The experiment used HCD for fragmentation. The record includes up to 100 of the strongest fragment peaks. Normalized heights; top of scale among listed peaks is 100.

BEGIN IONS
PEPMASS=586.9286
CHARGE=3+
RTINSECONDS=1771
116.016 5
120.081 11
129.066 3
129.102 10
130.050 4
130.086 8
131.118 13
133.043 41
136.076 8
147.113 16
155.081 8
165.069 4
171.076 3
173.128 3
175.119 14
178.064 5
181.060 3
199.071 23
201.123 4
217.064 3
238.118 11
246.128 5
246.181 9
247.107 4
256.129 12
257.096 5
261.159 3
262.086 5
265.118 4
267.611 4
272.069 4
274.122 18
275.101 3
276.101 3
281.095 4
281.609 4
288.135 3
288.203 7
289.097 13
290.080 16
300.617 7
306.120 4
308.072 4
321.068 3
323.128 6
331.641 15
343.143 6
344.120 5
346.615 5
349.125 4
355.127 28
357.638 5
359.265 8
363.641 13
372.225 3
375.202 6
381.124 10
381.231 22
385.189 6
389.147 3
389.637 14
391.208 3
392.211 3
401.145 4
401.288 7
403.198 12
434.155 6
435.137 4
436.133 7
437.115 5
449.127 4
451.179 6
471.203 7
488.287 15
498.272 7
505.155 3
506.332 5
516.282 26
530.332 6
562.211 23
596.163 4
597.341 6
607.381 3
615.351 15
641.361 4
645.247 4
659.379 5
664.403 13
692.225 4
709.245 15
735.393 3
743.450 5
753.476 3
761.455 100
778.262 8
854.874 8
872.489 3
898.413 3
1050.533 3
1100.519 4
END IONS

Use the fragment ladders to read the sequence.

The precursor ion at m/z 586.9286 carries charge 3+, so its neutral mass is 1757.764 Da.

y ladder (C-terminus first), start = water + proton (19.018):
y1 147.113: +128.095 = K
y2 246.181: +99.068 = V
y3 359.265: +113.084 = L/I
y4 506.332: +147.067 = F
y5 607.381: +101.049 = T
y6 664.403: +57.022 = G
y7 761.455: +97.052 = P
y9 1050.533: +289.078 = a gap, perhaps C(+57.02) + E
MH+ - last y ion: 708.24 = an unresolved gap

b series, read from the N-terminus, beginning at a proton (1.007):
b2 274.122: +273.115 = a gap, perhaps C(+57.02) + L/I, or S + W
b3 434.155: +160.033 = C(+57.02)
b4 562.211: +128.056 = Q
b5 709.245: +147.034 = M(+15.99)

What the steps support is <273.115>C[+57.0215]QM[+15.9949]<289.078>PGTFLVK; they leave the rest open. Any L could be I.

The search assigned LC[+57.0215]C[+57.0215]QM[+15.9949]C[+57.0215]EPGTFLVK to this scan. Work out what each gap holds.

273.115 = LC[+57.0215] (calculated 273.115)
289.078 = C[+57.0215]E (calculated 289.073)
The whole peptide comes to 1757.761 Da, against 1757.764 measured.

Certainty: confident, 99%
Fragment ions:
| m/z | ion |
|---|---|
| 120.081 | Imm-F |
| 129.102 | y1-H2O |
| 130.086 | y1-NH3 |
| 133.043 | Imm-C(cam) |
| 147.113 | y1 |
| 238.118 | internal PGT-H2O |
| 246.128 | a2 |
| 246.181 | y2 |
| 256.129 | internal PGT |
| 274.122 | b2 |
| 359.265 | y3 |
| 372.225 | y7-H2O²⁺ |
| 381.231 | y7²⁺ |
| 403.198 | internal PGTF |
| 434.155 | b3 |
| 436.133 | internal C[+57.0215]QM[+15.9949] |
| 437.115 | internal M[+15.9949]C[+57.0215]E |
| 449.127 | internal C[+57.0215]C[+57.0215]Q |
| 506.332 | y4 |
| 516.282 | internal PGTFL |
| 562.211 | b4 |
| 596.163 | internal C[+57.0215]C[+57.0215]QM[+15.9949] |
| 607.381 | y5 |
| 615.351 | internal PGTFLV |
| 645.247 | b5-CH4SO |
| 664.403 | y6 |
| 692.225 | b5-NH3 |
| 709.245 | b5 |
| 743.450 | y7-H2O |
| 761.455 | y7 |
| 872.489 | y8-H2O |
| 1050.533 | y9 |